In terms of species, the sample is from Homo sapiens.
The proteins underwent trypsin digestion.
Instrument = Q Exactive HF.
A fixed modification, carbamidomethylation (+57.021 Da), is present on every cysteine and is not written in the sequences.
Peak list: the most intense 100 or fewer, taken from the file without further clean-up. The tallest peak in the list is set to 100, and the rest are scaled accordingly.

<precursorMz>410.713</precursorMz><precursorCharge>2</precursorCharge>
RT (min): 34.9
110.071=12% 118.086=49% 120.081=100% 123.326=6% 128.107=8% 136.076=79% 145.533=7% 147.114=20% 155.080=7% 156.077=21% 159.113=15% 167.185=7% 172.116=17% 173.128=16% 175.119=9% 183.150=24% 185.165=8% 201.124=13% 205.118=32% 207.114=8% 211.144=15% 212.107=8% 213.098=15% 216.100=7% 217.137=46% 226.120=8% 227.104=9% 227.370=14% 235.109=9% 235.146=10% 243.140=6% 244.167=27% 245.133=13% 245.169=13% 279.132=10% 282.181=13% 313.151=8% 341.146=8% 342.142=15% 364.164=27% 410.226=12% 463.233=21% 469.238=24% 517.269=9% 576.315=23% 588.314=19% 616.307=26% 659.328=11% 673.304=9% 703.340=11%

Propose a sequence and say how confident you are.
{"KGGPEFSV": 0.98}

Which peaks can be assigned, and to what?
120.081 Imm-F, 118.086 y1, 205.118 y2, 616.307 b6, 469.238 b5, 588.314 a6, 703.340 b7, 341.146 internal GGPE, 226.120 b3-17